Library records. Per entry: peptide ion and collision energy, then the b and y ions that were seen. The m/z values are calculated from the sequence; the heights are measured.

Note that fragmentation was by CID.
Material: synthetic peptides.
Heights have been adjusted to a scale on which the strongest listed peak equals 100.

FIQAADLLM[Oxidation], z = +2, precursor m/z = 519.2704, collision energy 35
[166.053:18] "y1"
[261.160:4] "b2"
[279.137:18] "y2"
[389.218:14] "b3"
[392.221:29] "y3"
[460.255:9] "b4"
[507.248:100] "y4"
[531.293:64] "b5"
[578.285:7] "y5"
[646.320:34] "b6"
[649.323:11] "y6"
[759.404:17] "b7"
[777.381:6] "y7"
[872.488:45] "b8"
[890.465:1] "y8"

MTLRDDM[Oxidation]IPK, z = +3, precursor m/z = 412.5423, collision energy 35
[147.113:1] "y1"
[179.128:1] "y3++"
[233.095:8] "b2"
[244.166:3] "y2"
[309.157:1] "b5++"
[310.160:1] "y5++"
[346.180:1] "b3"
[357.250:2] "y3"
[366.671:2] "b6++"
[440.189:1] "b7++"
[445.724:6] "y7++"
[502.266:47] "y8++"
[502.281:47] "b4"
[504.285:4] "y4"
[545.257:2] "b9++"
[552.790:100] "y9++"
[617.308:1] "b5"
[619.312:1] "y5"
[732.334:1] "b6"
[734.339:1] "y6"
[879.370:1] "b7"
[992.454:1] "b8"

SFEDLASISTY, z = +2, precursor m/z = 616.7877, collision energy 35
[182.081:5] "y1"
[235.108:1] "b2"
[283.129:5] "y2"
[364.150:1] "b3"
[370.161:8] "y3"
[479.177:2] "b4"
[483.245:5] "y4"
[570.277:68] "y5"
[592.261:16] "b5"
[641.314:18] "y6"
[663.298:100] "b6"
[750.330:4] "b7"
[754.398:2] "y7"
[863.415:9] "b8"
[869.425:1] "y8"
[950.447:4] "b9"
[998.468:1] "y9"
[1051.494:9] "b10"
[1145.536:1] "y10"

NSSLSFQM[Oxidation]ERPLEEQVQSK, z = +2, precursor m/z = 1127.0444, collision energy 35
[362.203:13] "y3"
[402.198:2] "b4"
[461.272:22] "y4"
[489.230:5] "b5"
[529.280:2] "y9++"
[589.330:41] "y5"
[598.772:2] "b10++"
[607.330:10] "y10++"
[636.299:3] "b6"
[703.840:1] "b12++"
[718.373:77] "y6"
[745.369:2] "y12++"
[764.357:9] "b7"
[768.362:9] "b13++"
[809.399:6] "y13++"
[832.883:15] "b14++"
[847.416:40] "y7"
[882.933:23] "y14++"
[896.912:15] "b15++"
[911.393:12] "b8"
[926.449:52] "y15++"
[946.446:37] "b16++"
[960.500:13] "y8"
[982.991:28] "y16++"
[1010.476:20] "b17++"
[1026.507:39] "y17++"
[1053.992:36] "b18++"
[1057.552:92] "y9"
[1196.536:100] "b10"
[1213.654:95] "y10"
[1293.589:7] "b11"
[1342.696:42] "y11"
[1406.673:45] "b12"
[1489.732:25] "y12"
[1535.716:80] "b13"
[1617.790:30] "y13"
[1664.758:71] "b14"
[1764.859:6] "y14"
[1792.817:31] "b15"
[1851.891:15] "y15"
[1891.885:69] "b16"

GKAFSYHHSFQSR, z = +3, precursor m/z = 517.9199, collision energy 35
[175.119:5] "y1"
[186.124:3] "b2"
[195.608:1] "y3++"
[246.134:1] "b5++"
[257.161:2] "b3"
[262.151:1] "y2"
[269.143:1] "y4++"
[327.666:2] "b6++"
[381.188:1] "y6++"
[390.210:7] "y3"
[396.195:3] "b7++"
[404.229:4] "b4"
[449.718:21] "y7++"
[464.725:12] "b8++"
[491.261:9] "b5"
[508.241:100] "b9++"
[537.278:3] "y4"
[581.775:3] "b10++"
[624.310:3] "y5"
[648.299:10] "y10++"
[654.325:11] "b6"
[683.818:17] "y11++"
[689.320:5] "b12++"
[761.369:3] "y6"
[791.383:4] "b7"
[898.428:2] "y7"
[1015.474:1] "b9"